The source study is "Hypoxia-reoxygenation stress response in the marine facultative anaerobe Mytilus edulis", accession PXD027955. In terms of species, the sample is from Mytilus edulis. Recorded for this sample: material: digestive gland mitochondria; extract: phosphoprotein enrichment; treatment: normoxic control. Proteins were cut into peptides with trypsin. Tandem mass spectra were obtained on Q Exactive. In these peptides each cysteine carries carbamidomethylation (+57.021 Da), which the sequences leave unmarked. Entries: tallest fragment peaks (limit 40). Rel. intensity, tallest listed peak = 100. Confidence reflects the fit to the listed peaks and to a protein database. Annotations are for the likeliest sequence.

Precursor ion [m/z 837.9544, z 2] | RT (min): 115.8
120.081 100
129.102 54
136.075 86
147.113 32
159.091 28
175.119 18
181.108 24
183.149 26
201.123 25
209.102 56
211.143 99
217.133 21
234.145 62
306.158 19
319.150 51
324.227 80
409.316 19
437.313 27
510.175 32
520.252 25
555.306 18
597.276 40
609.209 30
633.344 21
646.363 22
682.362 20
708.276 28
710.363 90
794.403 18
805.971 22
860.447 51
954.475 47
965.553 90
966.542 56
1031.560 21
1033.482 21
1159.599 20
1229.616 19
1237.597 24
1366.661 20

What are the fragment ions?
147.11 (y1+ +K), 234.15 (y2+ +S), 965.55 (y8+), 209.10 (b2+ +HA), 597.28 (b5+ +QLM[Oxidation]), 710.36 (b6+ +I), 954.48 (b8+ +PF), 1229.62 (b10+ +FQ), 129.10 (y1-H2O+), 319.15 (b3-H2O+), 646.36 (b6-CH4SO+), 181.11 (a2+), 520.25 (PFFQ internal), 120.08 (imm F)

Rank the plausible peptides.
HAQLM[Oxidation]IPFFQLVSK [confident, 99%]

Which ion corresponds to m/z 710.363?
Ion: b6+. m/z: 710.363. Corresponds to the first 6 residues (HAQLMI), charge 1+.